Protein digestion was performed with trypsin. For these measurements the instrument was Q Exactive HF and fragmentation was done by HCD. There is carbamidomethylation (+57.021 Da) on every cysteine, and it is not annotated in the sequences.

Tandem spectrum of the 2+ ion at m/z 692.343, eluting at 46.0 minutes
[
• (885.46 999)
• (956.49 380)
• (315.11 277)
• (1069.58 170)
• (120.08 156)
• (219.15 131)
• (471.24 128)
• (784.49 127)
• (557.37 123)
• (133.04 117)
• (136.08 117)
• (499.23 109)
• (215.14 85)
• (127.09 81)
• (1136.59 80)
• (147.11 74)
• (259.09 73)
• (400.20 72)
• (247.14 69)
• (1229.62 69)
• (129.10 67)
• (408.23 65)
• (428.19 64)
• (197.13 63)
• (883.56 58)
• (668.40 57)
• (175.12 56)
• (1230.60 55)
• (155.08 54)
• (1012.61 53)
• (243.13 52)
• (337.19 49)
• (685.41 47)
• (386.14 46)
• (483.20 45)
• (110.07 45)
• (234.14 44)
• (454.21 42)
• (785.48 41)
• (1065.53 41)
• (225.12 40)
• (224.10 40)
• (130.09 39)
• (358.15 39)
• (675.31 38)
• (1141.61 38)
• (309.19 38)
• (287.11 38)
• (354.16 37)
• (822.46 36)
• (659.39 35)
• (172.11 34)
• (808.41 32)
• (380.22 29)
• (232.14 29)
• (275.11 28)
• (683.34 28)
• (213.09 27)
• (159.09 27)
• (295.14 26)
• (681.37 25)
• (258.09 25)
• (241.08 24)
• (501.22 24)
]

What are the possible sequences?
GPCLAPLQWEGR
Assignment confidence: near certain

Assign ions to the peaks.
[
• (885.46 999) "y7"
• (956.49 380) "y8"
• (315.11 277) "b3"
• (1069.58 170) "y9"
• (120.08 156) "unknown"
• (219.15 131) "unknown"
• (471.24 128) "a5"
• (784.49 127) "unknown"
• (557.37 123) "unknown"
• (133.04 117) "Imm-C(cam)"
• (136.08 117) "unknown"
• (499.23 109) "b5"
• (215.14 85) "unknown"
• (127.09 81) "a2"
• (1136.59 80) "unknown"
• (147.11 74) "unknown"
• (259.09 73) "unknown"
• (400.20 72) "a4"
• (247.14 69) "unknown"
• (1229.62 69) "y10"
• (129.10 67) "unknown"
• (408.23 65) "unknown"
• (428.19 64) "b4"
• (197.13 63) "unknown"
• (883.56 58) "unknown"
• (668.40 57) "unknown"
• (175.12 56) "y1"
• (1230.60 55) "unknown"
• (155.08 54) "b2"
• (1012.61 53) "unknown"
• (243.13 52) "unknown"
• (337.19 49) "unknown"
• (685.41 47) "unknown"
• (386.14 46) "unknown"
• (483.20 45) "unknown"
• (110.07 45) "unknown"
• (234.14 44) "unknown"
• (454.21 42) "unknown"
• (785.48 41) "unknown"
• (1065.53 41) "unknown"
• (225.12 40) "unknown"
• (224.10 40) "unknown"
• (130.09 39) "unknown"
• (358.15 39) "unknown"
• (675.31 38) "y5"
• (1141.61 38) "unknown"
• (309.19 38) "unknown"
• (287.11 38) "a3"
• (354.16 37) "unknown"
• (822.46 36) "unknown"
• (659.39 35) "unknown"
• (172.11 34) "unknown"
• (808.41 32) "unknown"
• (380.22 29) "unknown"
• (232.14 29) "y2"
• (275.11 28) "unknown"
• (683.34 28) "p-H2O²⁺"
• (213.09 27) "unknown"
• (159.09 27) "Imm-W"
• (295.14 26) "unknown"
• (681.37 25) "unknown"
• (258.09 25) "int(PC)"
• (241.08 24) "unknown"
• (501.22 24) "unknown"
]

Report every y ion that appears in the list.
y1, y2, y5, y7, y8, y9 and y10.

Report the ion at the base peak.
The ion y7 gives the peak at m/z 885.46; it corresponds to the last 7 residues (PLQWEGR), charge 1+.

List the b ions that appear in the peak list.
b2, b3, b4 and b5.

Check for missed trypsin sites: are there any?
There are none.